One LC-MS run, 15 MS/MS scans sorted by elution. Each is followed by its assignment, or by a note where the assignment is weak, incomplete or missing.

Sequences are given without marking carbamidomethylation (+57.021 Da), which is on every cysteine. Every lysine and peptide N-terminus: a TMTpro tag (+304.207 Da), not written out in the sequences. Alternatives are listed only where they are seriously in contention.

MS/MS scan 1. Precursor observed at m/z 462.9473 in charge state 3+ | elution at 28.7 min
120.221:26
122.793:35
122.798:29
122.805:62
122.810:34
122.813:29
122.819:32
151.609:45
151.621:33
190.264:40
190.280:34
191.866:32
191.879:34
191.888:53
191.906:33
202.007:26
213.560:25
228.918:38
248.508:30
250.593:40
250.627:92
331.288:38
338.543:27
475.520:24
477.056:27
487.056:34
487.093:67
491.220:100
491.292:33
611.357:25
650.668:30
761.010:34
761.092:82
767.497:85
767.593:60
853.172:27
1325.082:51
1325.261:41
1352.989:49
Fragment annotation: none made
Hits: unidentified

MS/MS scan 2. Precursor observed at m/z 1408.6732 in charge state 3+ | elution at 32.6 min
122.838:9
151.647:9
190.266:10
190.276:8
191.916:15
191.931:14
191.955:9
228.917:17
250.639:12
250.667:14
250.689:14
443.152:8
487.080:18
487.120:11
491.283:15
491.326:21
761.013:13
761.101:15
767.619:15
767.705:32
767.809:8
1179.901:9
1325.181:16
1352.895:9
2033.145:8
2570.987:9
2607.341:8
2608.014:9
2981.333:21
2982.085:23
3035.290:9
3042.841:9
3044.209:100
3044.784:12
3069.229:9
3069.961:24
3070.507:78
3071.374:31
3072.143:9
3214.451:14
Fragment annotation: none made
Hits: no confident match

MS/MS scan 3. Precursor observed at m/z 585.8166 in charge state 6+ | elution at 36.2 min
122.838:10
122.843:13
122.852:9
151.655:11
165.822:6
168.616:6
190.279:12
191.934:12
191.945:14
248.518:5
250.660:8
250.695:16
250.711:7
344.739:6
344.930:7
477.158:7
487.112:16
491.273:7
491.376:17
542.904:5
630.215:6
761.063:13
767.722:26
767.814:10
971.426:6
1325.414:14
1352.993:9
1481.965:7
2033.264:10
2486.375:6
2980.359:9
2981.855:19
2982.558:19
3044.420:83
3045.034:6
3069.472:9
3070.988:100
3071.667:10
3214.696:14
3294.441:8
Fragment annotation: none made
Hits: unknown

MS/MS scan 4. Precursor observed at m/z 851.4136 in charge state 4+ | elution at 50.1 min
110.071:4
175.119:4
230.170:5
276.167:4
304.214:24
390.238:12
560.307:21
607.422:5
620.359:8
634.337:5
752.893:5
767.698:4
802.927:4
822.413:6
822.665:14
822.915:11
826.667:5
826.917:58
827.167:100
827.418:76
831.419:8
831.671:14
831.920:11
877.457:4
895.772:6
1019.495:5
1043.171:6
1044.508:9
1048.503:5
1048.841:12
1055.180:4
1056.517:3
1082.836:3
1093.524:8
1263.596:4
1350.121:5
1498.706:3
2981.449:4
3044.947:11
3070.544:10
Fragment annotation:
110.071	imm. H
826.917	precursor-H3PO4^4+
827.167	precursor-H3PO4^4+ isotope
827.418	y10^2+
1093.524	y14-H3PO4^2+
1263.596	y16^2+
Hits:
1) QLTTENQFYCCRNCHLLIES(ph)K	30%

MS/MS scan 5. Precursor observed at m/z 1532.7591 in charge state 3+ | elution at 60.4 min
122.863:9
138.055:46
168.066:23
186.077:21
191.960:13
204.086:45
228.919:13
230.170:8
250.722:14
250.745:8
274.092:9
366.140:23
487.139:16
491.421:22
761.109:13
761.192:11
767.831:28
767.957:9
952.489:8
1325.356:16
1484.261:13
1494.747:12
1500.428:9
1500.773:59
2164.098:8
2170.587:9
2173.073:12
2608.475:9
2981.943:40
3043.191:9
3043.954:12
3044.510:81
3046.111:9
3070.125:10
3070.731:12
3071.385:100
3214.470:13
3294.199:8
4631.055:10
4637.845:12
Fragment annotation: none made
Hits: unknown

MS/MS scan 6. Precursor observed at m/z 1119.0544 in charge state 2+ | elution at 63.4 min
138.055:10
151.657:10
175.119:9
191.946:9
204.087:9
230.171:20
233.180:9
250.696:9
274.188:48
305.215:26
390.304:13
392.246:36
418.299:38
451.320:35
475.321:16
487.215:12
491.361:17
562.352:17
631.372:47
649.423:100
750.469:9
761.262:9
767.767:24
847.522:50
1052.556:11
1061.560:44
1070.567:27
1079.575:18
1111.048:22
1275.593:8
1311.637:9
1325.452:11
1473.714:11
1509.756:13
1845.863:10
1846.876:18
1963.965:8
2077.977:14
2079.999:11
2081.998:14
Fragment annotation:
175.119	y1
274.188	y2
305.215	cleaved tag
392.246	b1
1845.863	y17
1846.876	y17 isotope
Hits:
1) SPQSNGTSGVEQICVDVR	60%

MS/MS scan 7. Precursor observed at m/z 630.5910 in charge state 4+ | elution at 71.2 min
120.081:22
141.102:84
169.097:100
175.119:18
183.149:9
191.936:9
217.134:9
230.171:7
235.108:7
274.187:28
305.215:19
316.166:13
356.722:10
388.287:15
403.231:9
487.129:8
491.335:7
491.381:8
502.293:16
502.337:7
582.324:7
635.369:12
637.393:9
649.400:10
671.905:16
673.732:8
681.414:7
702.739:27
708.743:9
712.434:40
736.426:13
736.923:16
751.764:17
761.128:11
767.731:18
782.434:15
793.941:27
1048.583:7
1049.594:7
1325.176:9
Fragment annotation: none made
Hits: unidentified

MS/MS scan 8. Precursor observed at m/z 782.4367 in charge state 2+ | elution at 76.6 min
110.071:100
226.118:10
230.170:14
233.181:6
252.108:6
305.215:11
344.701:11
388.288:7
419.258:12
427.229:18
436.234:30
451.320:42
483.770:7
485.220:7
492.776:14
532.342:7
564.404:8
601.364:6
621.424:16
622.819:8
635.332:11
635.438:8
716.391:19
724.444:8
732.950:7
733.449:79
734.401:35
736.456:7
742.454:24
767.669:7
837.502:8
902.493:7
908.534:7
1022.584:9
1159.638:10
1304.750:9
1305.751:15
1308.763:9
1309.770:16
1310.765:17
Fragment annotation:
305.215	cleaved tag
419.258	b1
451.320	y1
532.342	b2
564.404	y2
601.364	b3-H3PO4
635.438	y3
733.449	precursor-H3PO4^2+
902.493	b6-H3PO4
Hits:
1) NLS(ph)TEALK	80%
2) NLST(ph)EALK	10%
Taxon: Mus musculus

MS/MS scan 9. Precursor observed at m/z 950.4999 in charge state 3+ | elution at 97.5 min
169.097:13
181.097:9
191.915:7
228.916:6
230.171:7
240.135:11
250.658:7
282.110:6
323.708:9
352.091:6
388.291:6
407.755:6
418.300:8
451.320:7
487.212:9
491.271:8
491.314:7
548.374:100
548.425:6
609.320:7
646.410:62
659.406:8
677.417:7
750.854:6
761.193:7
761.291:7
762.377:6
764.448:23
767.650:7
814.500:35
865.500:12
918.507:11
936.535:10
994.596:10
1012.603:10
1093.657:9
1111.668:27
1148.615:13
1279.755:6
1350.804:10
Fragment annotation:
418.300	b1
451.320	y1
548.374	y2
646.410	b3
814.500	b5
Hits:
1) ILDPAY(ph)PDVTLPLNS(ph)EVPK	35%
2) ILDPAYPDVT(ph)LPLNS(ph)EVPK	15%
3) ILDPAY(ph)PDVT(ph)LPLNSEVPK	10%

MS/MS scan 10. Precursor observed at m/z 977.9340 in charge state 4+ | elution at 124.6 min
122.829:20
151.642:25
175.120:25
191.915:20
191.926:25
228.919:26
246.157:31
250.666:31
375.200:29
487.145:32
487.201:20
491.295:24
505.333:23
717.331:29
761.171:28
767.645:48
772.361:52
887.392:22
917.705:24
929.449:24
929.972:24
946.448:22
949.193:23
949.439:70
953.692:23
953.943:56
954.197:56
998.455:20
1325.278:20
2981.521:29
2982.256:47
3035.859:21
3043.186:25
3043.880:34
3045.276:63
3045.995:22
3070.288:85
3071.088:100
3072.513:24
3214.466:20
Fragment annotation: none made
Hits: no reliable match

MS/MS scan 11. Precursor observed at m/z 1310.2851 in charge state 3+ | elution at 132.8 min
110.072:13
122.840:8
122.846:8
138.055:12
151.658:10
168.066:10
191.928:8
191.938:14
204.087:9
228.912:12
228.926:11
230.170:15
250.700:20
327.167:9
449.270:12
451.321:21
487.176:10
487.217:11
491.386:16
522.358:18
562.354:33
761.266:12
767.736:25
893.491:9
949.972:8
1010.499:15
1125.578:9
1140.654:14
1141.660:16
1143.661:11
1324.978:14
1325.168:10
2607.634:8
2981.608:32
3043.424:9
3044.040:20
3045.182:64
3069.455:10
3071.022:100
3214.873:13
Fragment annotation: none made
Hits: not identified

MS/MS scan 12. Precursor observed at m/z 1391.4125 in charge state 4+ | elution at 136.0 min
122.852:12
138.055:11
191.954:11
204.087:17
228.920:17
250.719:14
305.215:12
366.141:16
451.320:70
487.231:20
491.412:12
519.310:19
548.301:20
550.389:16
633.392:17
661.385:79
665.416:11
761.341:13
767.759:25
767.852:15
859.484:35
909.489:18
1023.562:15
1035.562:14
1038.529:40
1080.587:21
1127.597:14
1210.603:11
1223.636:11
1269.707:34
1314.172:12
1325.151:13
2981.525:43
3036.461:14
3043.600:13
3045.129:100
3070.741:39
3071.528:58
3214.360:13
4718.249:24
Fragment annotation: none made
Hits: not identified

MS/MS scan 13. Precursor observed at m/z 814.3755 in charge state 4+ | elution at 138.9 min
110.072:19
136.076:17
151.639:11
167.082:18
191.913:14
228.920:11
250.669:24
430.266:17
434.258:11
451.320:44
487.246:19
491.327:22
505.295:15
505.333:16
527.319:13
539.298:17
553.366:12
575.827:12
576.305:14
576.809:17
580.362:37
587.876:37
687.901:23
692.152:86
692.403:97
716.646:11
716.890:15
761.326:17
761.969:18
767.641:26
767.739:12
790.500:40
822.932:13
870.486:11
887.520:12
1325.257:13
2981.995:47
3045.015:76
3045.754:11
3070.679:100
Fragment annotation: none made
Hits: unidentified

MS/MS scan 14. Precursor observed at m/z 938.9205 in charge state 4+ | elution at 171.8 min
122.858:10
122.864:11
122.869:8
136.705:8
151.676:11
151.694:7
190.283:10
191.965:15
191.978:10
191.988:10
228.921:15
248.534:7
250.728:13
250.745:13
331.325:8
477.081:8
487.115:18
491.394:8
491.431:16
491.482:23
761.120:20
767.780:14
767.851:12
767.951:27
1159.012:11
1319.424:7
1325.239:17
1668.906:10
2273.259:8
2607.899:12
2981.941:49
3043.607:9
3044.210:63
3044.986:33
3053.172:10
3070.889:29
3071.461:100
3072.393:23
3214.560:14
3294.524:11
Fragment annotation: none made
Hits: no peptide assigned

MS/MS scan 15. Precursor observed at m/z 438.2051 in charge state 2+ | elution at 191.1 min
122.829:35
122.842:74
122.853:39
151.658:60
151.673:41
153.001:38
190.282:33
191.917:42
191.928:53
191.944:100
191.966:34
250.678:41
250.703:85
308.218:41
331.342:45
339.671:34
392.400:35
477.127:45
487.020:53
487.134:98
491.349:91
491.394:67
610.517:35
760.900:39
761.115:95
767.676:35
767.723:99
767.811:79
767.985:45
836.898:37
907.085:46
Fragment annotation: none made
Hits: unknown

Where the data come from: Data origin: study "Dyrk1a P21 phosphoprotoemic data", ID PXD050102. The sample analysed here came from Mus musculus. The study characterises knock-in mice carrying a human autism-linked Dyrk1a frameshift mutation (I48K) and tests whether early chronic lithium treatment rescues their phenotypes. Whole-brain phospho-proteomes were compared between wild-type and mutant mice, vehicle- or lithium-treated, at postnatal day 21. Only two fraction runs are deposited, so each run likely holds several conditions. Whole brains snap-frozen, trypsin-digested, fractionated by solid-phase extraction; phosphopeptides enriched by site-specific antibody immunoaffinity (protein A beads); LC-MS/MS on Orbitrap Fusion. Conditions of this sample: material: whole brain; time: postnatal day 21; extract: phosphopeptide immunoaffinity enrichment. Digested with trypsin. Precursors were fragmented using HCD; instrument: Orbitrap Fusion.